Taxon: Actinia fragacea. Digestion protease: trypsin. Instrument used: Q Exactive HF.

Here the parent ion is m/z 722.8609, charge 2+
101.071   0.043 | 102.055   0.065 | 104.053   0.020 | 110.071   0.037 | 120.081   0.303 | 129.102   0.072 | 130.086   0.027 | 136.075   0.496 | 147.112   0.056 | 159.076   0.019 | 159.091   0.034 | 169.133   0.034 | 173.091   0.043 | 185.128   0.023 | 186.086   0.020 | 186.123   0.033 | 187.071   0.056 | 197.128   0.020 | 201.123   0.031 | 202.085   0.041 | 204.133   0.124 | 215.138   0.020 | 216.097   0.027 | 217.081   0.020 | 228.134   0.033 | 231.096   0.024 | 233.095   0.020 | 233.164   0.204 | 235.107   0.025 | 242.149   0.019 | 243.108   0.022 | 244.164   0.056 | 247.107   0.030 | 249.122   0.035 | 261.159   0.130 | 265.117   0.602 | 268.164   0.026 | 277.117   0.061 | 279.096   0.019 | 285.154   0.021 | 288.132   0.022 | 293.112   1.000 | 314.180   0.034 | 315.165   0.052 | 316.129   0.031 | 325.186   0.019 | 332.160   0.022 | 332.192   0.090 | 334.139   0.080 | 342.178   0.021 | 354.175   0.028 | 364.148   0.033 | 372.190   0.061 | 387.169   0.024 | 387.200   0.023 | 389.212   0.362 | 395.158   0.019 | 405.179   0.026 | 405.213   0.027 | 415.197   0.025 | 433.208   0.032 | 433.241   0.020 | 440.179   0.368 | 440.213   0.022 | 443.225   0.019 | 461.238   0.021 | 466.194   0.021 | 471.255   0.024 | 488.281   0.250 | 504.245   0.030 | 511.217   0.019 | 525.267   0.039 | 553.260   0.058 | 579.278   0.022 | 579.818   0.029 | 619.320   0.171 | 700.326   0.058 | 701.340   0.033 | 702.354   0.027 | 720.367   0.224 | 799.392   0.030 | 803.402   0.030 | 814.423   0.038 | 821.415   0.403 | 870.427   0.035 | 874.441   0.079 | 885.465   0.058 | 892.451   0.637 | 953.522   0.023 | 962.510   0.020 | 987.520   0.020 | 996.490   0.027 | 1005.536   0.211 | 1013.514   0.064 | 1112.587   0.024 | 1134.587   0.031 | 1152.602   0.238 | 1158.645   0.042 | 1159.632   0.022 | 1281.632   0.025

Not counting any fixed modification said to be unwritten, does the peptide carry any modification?
No, none to report.

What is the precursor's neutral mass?
1443.707 Da; that is (m/z − 1.00728) times 2.

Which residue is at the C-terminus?
K = lysine.

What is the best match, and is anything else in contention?
YEFLATTMVGQGK
Probability: 99%

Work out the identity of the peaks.
147.112 y1, 204.133 y2, 332.192 y3, 389.212 y4, 488.281 y5, 619.320 y6, 720.367 y7, 821.415 y8, 892.451 y9, 1005.536 y10, 1152.602 y11, 293.112 b2, 440.179 b3, 553.260 b4, 129.102 y1-H2O, 130.086 y1-NH3, 186.123 y2-H2O, 314.180 y3-H2O, 315.165 y3-NH3, 372.190 y4-NH3, 471.255 y5-NH3, 702.354 y7-H2O, 803.402 y8-H2O, 874.441 y9-H2O, 987.520 y10-H2O, 1134.587 y11-H2O, 265.117 a2, 525.267 a4, 173.091 internal AT, 185.128 internal LA, 186.086 internal GQ, 233.095 internal TM, 233.164 internal FL-CO, 243.108 internal GQG, 249.122 internal EF-CO, 261.159 internal FL, 277.117 internal EF, 285.154 internal VGQ, 316.129 internal TTM-H2O, 332.160 internal TMV, 334.139 internal TTM, 342.178 internal VGQG, 405.179 internal ATTM, 433.208 internal TTMV, 433.241 internal FLAT, 461.238 internal EFLA, 101.071 immonium Q, 102.055 immonium E, 104.053 immonium M, 120.081 immonium F, 136.075 immonium Y